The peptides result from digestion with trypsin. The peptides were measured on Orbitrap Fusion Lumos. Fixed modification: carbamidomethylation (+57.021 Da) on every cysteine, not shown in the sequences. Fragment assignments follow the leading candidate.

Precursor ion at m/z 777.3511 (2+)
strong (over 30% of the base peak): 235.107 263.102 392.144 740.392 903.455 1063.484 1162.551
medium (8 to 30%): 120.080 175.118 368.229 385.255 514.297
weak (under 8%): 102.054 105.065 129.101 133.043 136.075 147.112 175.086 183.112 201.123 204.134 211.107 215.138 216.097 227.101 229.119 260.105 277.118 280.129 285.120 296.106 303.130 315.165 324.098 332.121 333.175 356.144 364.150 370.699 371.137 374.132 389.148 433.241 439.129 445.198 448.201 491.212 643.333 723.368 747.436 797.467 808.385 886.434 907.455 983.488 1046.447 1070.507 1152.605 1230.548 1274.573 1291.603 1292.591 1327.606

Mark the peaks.
ion	m/z
y1+	175.12
y3+	385.26
y4+	514.30
y5+	643.33
y6+	740.39
y6++	370.70
y7+	903.46
y8+	1063.48
y9+	1162.55
y10+	1291.60
b2+	263.10
b3+	392.14
b4+	491.21
y3-NH3+	368.23
y6-NH3+	723.37
y7-NH3+	886.43
y10-NH3+	1274.57
b3-H2O+	374.13
a2+	235.11
a3+	364.15
EV-CO internal	201.12
EV-H2O internal	211.11
PE internal	227.10
EV internal	229.12
VC internal	260.11
FE internal	277.12
CY-CO internal	296.11
CY internal	324.10
PEE internal	356.14
EVC-H2O internal	371.14
EVC internal	389.15
imm. E	102.05
imm. F	120.08
imm. C(cam)	133.04
imm. Y	136.08

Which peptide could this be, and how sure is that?
DFEVCYPEEPLR
Estimated probability: 99%

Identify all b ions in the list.
b2, b3 and b4.

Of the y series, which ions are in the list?
y1, y3, y4, y5, y6, y7, y8, y9 and y10.

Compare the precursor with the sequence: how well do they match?
Theory gives m/z 777.3507; the error is then +0.5 ppm.